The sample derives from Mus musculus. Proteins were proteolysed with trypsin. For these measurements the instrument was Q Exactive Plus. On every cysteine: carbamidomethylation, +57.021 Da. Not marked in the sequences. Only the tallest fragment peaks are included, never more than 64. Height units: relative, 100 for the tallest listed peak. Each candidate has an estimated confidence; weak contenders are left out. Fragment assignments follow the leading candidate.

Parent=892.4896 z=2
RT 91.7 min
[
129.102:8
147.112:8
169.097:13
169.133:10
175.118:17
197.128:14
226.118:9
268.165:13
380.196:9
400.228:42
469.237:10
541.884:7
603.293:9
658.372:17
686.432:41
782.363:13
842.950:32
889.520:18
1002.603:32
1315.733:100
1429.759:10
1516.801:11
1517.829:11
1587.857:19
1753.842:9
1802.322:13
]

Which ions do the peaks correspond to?
y1 +R	175.118
y3 +PQ	400.228
y7	889.520
y8 +I	1002.603
y11 +PTD	1315.733
y11++	658.372
y12 +N	1429.759
y13 +S	1516.801
y14 +A	1587.857
y15++ +P	842.950
b2 +VP	197.128
b3 +A	268.165
b5 +SN	469.237
b8 +PTD	782.363
a2	169.133
int(PA)	169.097
int(PQ)	226.118

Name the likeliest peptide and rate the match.
VPASNPTDITFLKPQR (prob. 99%)

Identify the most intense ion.
What appears at m/z 1315.733 is y11, namely the last 11 residues (PTDITFLKPQR), charge 1+.

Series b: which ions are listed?
b2, b3, b5 and b8.

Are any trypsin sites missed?
Count: 0.